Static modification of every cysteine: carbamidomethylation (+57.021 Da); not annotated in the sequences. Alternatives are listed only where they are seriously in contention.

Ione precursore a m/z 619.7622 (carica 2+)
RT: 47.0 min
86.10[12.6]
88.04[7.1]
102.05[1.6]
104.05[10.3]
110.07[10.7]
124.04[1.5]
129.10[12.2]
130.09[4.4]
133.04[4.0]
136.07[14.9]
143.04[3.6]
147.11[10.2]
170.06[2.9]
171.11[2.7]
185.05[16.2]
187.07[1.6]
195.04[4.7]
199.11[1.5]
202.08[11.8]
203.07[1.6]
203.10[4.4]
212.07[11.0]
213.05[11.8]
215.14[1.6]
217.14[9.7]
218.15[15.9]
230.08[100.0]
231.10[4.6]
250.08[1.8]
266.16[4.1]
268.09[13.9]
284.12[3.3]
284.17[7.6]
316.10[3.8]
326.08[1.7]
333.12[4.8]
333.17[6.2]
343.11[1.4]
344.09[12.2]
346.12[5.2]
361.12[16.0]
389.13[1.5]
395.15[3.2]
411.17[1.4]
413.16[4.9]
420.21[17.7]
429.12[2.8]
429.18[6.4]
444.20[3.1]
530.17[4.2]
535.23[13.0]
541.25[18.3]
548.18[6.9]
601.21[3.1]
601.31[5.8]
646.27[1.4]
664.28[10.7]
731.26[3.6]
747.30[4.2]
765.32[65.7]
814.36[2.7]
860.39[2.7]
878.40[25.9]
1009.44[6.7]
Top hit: DNMITEDSDAK (prob. 99%)
Calculated monoisotopic mass: 1237.5132 Da
Backbone bonds with an ion: 9 of 10
Observed mass: 1237.510 Da
Residues the ladder does not order: D1-N2
Fragment assignments: 86.10 immonium L/I | 88.04 a1 | 102.05 immonium E | 104.05 immonium M | 129.10 y1-H2O | 130.09 y1-NH3 | 147.11 y1 | 185.05 internal DS-H2O | 187.07 internal DA | 202.08 a2 | 203.07 internal DS | 203.10 internal TE-CO | 212.07 b2-H2O | 213.05 b2-NH3 | 215.14 internal IT | 218.15 y2 | 230.08 b2 | 231.10 internal TE | 333.12 a3 | 333.17 y3 | 343.11 b3-H2O | 344.09 b3-NH3 | 346.12 internal TED | 361.12 b3 | 389.13 internal DSDA | 420.21 y4 | 535.23 y5 | 646.27 y6-H2O | 664.28 y6 | 747.30 y7-H2O | 765.32 y7 | 860.39 y8-H2O | 878.40 y8 | 1009.44 y9

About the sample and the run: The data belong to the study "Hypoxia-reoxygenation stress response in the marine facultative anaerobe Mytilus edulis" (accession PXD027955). The sample originates from Mytilus edulis. Conditions of this sample: material: digestive gland mitochondria; extract: phosphoprotein enrichment; treatment: normoxic control. Protein digestion was performed with trypsin. Instrument: Q Exactive.